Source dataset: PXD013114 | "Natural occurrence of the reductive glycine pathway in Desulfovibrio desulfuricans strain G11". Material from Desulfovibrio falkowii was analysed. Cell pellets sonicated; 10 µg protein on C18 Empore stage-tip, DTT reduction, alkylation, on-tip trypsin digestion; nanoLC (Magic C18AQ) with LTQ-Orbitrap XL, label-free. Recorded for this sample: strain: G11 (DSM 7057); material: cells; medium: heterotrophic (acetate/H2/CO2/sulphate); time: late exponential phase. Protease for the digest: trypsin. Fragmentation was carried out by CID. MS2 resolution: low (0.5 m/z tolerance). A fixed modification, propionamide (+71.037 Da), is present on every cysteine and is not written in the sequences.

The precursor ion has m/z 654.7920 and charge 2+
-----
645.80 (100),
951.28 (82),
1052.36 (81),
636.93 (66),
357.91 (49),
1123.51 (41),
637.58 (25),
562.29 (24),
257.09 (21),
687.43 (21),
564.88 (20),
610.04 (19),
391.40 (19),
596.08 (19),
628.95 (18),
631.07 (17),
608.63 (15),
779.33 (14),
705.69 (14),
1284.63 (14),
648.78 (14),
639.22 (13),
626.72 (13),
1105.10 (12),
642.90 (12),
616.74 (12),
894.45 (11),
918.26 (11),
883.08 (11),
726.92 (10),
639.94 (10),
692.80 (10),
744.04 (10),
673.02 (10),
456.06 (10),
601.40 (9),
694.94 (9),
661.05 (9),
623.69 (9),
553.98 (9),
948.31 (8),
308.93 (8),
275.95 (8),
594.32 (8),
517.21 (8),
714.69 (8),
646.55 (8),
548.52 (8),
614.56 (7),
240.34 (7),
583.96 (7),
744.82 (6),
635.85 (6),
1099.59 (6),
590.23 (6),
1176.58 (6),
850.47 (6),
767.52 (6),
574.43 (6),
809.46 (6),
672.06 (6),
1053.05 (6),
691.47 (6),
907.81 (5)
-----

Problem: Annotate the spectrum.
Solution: 275.95 [y2 +EK], 779.33 [y6], 894.45 [y7 +D], 951.28 [y8 +G], 1052.36 [y9 +T], 1123.51 [y10 +A], 562.29 [y10^2], 257.09 [b3 +NAA], 357.91 [b4 +T], 631.07 [b7 +GDT], 918.26 [b9 +LC], 1176.58 [y11-18], 645.80 [p-18^2]

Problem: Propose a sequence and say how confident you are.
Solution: NAATGDTLCDEK
Probability: 99%

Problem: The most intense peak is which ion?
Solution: Ion p-18^2 is the peak at m/z 645.80: the whole peptide after loss of water.

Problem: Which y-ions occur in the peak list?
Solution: y2, y6, y7, y8, y9 and y10.